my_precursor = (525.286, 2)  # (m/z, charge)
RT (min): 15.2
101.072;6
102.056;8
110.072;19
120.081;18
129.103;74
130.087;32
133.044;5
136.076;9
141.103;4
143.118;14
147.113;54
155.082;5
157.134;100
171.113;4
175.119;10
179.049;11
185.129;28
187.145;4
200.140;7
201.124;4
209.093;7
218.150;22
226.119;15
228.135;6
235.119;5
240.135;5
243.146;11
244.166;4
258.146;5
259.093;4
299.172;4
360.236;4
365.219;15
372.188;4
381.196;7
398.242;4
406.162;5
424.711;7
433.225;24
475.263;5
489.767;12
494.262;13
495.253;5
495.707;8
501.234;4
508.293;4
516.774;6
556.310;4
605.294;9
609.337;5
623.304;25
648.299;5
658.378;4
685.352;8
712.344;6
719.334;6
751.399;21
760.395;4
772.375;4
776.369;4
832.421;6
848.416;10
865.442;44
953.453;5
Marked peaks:
101.072  a1
102.056  immonium E
120.081  immonium F
129.103  y1-H2O
130.087  y1-NH3
147.113  y1
200.140  a2
201.124  y2-NH3
218.150  y2
228.135  b2
365.219  y3
494.262  y4
516.774  parent-NH3 2+
556.310  b5
685.352  b6
832.421  b7
Leading candidate: QVNLTEFAK
Confidence in the match: 98%
Calculated mass: 1048.5553 Da | Explained intensity: 35% | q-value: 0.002 | Protein match: Prominin-1-A-like isoform X1 (LOC116292800, A0A6P8HTV5) | Location: 637-645 | Precursor neutral mass: 1048.557 Da

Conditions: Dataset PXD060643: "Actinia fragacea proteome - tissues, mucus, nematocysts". Organism: Actinia fragacea. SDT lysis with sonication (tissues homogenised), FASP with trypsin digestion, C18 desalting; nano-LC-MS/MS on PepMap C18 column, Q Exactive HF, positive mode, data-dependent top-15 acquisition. Experimental condition: extract: SDT buffer protein extract, trypsin digest. The proteins were cleaved with trypsin. Acquisition: HCD on Q Exactive HF.